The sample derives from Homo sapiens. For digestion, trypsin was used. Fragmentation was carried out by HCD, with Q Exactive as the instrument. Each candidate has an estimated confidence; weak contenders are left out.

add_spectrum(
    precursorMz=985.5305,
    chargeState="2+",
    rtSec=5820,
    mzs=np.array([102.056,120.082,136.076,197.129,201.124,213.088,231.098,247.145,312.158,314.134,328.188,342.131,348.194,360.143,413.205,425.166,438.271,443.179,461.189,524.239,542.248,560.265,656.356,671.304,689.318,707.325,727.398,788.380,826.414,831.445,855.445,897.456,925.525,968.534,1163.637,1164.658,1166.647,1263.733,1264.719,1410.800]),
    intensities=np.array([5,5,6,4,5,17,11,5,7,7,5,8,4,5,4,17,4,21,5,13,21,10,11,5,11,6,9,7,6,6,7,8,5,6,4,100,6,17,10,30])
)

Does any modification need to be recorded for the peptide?
Yes, the peptide bears a heavy SILAC label on K18.

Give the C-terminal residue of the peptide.
Lysine, written K.

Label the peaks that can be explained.
656.356  y6
727.398  y7 +A
855.445  y8 +Q
968.534  y9 +I
1164.658  y11 +PV
1263.733  y12 +V
1410.800  y13 +F
231.098  b2 +ET
360.143  b3 +E
461.189  b4 +T
560.265  b5 +V
707.325  b6 +F
213.088  b2-H2O
342.131  b3-H2O
443.179  b4-H2O
542.248  b5-H2O
689.318  b6-H2O
788.380  b7-H2O
102.056  a1
197.129  VP internal
201.124  TV internal
247.145  VF internal
348.194  TVF internal
438.271  PVIQ internal
120.082  immonium F

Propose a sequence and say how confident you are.
ETETVFVPVIQAGMEALK[Label:13C(6)15N(2)] - 99%

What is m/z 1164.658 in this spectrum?
That peak, m/z 1164.658, is y11: the last 11 residues (PVIQAGMEALK), charge 1+.